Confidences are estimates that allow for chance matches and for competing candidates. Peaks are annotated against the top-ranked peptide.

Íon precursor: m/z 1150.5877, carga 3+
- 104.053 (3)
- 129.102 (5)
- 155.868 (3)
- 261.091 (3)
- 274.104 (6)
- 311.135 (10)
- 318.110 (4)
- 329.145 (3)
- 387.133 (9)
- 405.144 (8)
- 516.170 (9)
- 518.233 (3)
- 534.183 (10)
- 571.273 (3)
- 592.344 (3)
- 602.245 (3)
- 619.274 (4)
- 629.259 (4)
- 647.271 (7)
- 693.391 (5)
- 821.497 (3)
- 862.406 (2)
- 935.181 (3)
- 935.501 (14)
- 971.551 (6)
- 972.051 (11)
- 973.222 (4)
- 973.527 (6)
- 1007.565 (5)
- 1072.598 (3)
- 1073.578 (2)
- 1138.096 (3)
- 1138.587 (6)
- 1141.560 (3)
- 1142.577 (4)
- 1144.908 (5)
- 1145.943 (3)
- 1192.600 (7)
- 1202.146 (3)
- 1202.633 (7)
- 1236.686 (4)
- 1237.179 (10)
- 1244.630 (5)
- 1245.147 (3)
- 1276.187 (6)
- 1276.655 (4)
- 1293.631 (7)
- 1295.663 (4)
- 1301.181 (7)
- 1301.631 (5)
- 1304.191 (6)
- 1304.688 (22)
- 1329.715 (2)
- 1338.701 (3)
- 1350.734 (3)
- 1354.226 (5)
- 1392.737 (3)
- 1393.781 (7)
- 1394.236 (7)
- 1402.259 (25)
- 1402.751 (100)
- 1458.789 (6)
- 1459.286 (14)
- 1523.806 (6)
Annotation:
592.34	y6
693.39	y7 +T
821.50	y8 +K
971.55	y17^2
1072.60	y19^2 +MA
1138.10	y20^2 +M
1202.15	y21^2 +Q
1304.19	y23^2 +GF
1402.26	y25^2 +PV
1458.79	y26^2 +L
274.10	b3 +ESG
405.14	b4 +M
534.18	b5 +E
647.27	b6 +L
129.10	y1-H2O
1295.66	y23-NH3^2
387.13	b4-H2O
516.17	b5-H2O
629.26	b6-H2O
619.27	a6
1144.91	prec-NH3^3
318.11	internal GME
104.05	immonium M
972.05	y17^2+i
1459.29	y26^2+i
Hits:
- ESGMELPVGFQMMAPHFREDLLLKTGFALGK: highly likely, 90%
Modified residues: none
Precursor error: +1.9 ppm
Share of listed intensity explained: 36%
Bonds covered: 12 of 30
Neutral mass: 3448.741 Da

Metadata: Sample organism: Akkermansia muciniphila ATCC BAA-835. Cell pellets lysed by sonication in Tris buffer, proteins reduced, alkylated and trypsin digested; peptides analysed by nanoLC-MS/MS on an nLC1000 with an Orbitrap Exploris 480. Sample details: strain: MucT (ATCC BAA-835); material: cells; medium: basal medium; treatment: vehicle control; time: 21 h. Digestion of the proteins employed trypsin. MS/MS on Orbitrap Exploris 480, fragmentation by HCD.